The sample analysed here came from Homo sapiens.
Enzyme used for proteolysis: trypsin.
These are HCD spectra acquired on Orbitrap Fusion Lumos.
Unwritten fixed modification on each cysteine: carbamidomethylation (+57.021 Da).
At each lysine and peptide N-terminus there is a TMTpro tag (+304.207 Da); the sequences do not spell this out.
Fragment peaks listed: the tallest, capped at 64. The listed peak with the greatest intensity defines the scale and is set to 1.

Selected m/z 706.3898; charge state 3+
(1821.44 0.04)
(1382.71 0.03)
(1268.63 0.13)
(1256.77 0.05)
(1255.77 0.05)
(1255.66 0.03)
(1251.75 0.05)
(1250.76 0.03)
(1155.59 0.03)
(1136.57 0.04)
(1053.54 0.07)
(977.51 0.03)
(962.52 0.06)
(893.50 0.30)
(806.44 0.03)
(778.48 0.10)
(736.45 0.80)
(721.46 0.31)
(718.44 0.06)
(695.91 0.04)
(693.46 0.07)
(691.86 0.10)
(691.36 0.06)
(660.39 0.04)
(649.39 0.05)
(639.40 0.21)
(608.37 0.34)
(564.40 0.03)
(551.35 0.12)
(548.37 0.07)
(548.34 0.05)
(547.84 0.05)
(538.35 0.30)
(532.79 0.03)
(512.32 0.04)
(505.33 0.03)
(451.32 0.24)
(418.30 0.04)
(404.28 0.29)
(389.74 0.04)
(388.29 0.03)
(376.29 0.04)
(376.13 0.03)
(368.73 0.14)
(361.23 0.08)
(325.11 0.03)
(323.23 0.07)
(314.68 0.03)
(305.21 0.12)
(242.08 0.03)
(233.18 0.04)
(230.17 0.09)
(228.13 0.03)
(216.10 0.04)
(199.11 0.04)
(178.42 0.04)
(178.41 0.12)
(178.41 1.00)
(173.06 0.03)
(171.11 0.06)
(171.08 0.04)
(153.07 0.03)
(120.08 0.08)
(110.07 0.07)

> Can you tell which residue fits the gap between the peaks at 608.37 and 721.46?
The observed gap, 113.09, agrees with the residue mass of leucine or isoleucine (L/I), 113.08.

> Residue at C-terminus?
Lysine [K].

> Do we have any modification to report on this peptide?
Nope.

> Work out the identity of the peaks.
- y1 +K, 451.32
- y2 +S, 538.35
- y3 +T, 639.40
- y4 +P, 736.45
- y4^2, 368.73
- b1 +V, 404.28
- b2 +F, 551.35
- b3 +G, 608.37
- b4 +I, 721.46
- b5 +G, 778.48
- b6 +D, 893.50
- b7 +C, 1053.54
- b9 +TN, 1268.63
- y4-18, 718.44
- b8-18, 1136.57
- a1, 376.29
- a4, 693.46
- internal GI, 171.11
- internal GD, 173.06
- internal PT, 199.11
- internal TN, 216.10
- internal NL, 228.13
- internal CTN, 376.13
- immonium F, 120.08
- cleaved tag, 305.21

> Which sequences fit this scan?
VFGIGDCTNLPTSK
ID confidence: 99%

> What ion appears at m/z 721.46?
m/z 721.46: b4, the first 4 residues (VFGI), charge 1+.

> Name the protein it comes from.
Sulfide:quinone oxidoreductase, mitochondrial (SQOR, Q9Y6N5), residues 331 to 344.

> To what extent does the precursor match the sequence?
m/z calculated: 706.3901. Resulting error: -0.4 ppm.

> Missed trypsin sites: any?
None.